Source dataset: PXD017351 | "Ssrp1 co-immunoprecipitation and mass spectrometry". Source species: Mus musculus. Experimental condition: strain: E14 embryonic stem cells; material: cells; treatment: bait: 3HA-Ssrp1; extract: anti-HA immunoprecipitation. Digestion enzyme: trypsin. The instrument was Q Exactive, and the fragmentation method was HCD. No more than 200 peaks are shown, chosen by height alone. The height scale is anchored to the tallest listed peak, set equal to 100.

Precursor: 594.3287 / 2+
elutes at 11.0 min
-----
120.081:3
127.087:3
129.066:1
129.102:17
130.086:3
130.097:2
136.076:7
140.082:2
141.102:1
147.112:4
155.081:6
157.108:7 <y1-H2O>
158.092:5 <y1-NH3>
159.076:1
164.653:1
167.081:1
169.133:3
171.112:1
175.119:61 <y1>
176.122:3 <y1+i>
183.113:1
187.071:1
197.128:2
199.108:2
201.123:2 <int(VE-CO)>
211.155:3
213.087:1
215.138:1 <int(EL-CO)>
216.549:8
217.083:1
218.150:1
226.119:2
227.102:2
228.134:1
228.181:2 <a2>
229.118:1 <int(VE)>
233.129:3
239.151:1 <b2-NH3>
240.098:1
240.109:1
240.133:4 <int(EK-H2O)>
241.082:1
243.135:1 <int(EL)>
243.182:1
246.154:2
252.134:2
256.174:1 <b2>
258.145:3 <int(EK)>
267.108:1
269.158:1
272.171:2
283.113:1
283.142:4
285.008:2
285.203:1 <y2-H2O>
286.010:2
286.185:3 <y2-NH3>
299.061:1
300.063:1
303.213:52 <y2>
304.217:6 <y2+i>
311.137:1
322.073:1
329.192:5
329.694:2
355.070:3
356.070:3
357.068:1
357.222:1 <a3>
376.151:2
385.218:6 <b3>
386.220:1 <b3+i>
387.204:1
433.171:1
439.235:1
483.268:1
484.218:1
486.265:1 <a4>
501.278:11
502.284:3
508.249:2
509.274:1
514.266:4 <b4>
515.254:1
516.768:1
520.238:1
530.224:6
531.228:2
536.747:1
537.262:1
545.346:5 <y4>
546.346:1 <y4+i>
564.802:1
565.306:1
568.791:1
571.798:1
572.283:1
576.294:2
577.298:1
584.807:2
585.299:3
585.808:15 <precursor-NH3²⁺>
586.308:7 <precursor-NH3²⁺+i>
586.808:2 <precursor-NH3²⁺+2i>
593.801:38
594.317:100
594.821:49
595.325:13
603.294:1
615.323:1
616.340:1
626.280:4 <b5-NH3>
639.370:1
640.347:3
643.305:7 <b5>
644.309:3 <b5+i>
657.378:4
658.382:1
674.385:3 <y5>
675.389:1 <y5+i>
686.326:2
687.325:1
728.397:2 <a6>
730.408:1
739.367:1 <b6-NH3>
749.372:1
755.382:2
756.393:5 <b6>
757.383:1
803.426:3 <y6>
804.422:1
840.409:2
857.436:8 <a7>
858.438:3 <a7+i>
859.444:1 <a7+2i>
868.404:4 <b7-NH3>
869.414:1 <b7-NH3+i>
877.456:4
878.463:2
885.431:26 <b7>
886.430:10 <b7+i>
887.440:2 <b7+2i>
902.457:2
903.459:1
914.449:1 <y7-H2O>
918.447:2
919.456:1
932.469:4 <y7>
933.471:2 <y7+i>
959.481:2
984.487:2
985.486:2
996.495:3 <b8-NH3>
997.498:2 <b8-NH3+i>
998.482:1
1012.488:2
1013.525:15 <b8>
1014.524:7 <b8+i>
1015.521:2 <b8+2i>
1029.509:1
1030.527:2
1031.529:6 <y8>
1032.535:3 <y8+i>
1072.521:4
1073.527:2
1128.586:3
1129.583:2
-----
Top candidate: RVEEELEKR 0.90
Modified residues: none; Calculated monoisotopic mass: 1186.6306 Da; Matched intensity: 43%; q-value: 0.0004; Residues whose order the peaks leave open: none